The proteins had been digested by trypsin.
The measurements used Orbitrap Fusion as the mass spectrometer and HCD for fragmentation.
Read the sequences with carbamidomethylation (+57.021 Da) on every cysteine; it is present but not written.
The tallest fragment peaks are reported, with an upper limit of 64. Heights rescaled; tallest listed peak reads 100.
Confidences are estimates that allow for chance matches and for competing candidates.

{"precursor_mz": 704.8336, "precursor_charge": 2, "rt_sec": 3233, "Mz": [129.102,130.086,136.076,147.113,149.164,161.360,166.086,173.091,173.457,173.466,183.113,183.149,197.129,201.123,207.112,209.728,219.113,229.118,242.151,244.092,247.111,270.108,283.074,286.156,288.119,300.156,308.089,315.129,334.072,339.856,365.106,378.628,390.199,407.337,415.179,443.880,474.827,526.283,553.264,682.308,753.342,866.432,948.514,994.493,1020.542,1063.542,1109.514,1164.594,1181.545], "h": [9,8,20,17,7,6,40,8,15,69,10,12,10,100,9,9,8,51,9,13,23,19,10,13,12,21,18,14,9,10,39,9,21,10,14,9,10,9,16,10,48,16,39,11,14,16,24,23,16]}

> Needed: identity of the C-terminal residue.
Lysine, K.

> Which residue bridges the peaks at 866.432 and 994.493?
The residue matching the gap of 128.061 is glutamine (Q), residue mass 128.059.

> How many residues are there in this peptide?
The peptide is 13 residues long.

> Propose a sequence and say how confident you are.
N(+0.98)LADQLAEYGADK
Confidence in the match: 0.98

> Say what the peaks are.
y1 = 147.113 | y4 = 390.199 | y5 = 553.264 | y6 = 682.308 | y7 = 753.342 | y8 = 866.432 | y9 = 994.493 | y10 = 1109.514 | b2 = 229.118 | b3 = 300.156 | b4 = 415.179 | y1-18 = 129.102 | y1-17 = 130.086 | a2 = 201.123 | int. QL = 242.151 | int. DQ = 244.092 | int. ADQ = 315.129 | immonium Y = 136.076

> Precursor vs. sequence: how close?
With a calculated m/z of 704.8332, the error comes to +0.6 ppm.

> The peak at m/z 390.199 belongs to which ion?
What appears at m/z 390.199 is y4, namely the last 4 residues (GADK), charge 1+.